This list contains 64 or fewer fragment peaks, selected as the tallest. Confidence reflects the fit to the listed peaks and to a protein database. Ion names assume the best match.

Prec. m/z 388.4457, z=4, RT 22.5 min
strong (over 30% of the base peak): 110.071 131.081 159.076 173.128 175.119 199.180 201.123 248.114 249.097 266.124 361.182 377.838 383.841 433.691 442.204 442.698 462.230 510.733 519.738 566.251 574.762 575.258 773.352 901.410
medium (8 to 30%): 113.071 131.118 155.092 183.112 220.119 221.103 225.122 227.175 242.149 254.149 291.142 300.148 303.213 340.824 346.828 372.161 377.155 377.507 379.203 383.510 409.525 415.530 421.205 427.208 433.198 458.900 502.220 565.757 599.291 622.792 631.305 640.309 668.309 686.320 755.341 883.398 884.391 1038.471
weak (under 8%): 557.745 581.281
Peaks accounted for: 175.12 = y1+ +R, 361.18 = y3+ +GE, 462.23 = y4+ +T, 599.29 = y5+ +H, 300.15 = y5++, 686.32 = y6+ +S, 773.35 = y7+ +S, 901.41 = y8+ +Q, 1038.47 = y9+ +H, 519.74 = y9++, 346.83 = y9+++, 640.31 = y11++ +LQ, 427.21 = y11+++, 159.08 = b2+ +AS, 581.28 = y5-H2O+, 291.14 = y5-H2O++, 668.31 = y6-H2O+, 755.34 = y7-H2O+, 883.40 = y8-H2O+, 884.39 = y8-NH3+, 442.20 = y8-H2O++, 442.70 = y8-NH3++, 510.73 = y9-H2O++, 574.76 = y10-H2O++, 575.26 = y10-NH3++, 631.31 = y11-H2O++, 254.15 = b3-H2O+, 131.08 = a2+, 173.13 = int SL-CO, 183.11 = int SL-H2O, 199.18 = int LL-CO, 201.12 = int SL, 227.18 = int LL, 242.15 = int LQ, 266.12 = int QH, 110.07 = Imm-H
Possible peptides:
1. ASLLQHQSSHTGER	99%
Elemental formula: C63H103N23O23
Monoisotopic mass: 1549.7597 Da
Precursor error: -3.9 ppm
Share of listed intensity explained: 69%
Bonds covered: 10 of 13
Observed mass: 1549.754 Da

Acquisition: The sample material stems from Homo sapiens. Proteolysis: trypsin. Fragmented by HCD.